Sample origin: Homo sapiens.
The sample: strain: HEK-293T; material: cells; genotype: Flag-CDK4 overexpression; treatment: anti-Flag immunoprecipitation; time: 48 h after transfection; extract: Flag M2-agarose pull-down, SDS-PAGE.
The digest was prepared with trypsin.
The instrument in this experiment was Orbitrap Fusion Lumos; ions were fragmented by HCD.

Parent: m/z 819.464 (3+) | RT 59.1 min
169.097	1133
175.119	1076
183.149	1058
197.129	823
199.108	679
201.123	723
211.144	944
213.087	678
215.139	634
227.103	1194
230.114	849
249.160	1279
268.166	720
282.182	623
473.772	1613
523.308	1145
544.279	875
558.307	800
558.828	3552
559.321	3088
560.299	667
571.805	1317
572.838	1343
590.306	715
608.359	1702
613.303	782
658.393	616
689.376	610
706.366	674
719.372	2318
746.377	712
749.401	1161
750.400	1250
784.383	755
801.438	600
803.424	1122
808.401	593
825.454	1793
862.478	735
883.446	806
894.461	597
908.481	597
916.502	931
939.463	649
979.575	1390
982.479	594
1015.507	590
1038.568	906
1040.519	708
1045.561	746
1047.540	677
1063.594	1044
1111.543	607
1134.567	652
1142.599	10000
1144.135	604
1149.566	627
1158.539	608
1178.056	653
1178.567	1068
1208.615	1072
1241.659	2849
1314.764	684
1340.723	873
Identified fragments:
- y1 +R, 175.119
- y4 +QC[Propionamide]L, 590.306
- y5 +V, 689.376
- y6 +N, 803.424
- y7 +L, 916.502
- y8 +E, 1045.561
- y9 +P, 1142.599
- y9^2, 571.805
- y10 +V, 1241.659
- y11 +V, 1340.723
- y17^2, 1038.568
- b3 +GLP, 268.166
- b9, 979.575
- b10^2 +H, 558.828
- b11^2 +V, 608.359
- b12 +V, 1314.764
Likeliest peptide: GLPLKEVLEHVVPELNVQC[Propionamide]LR (favoured)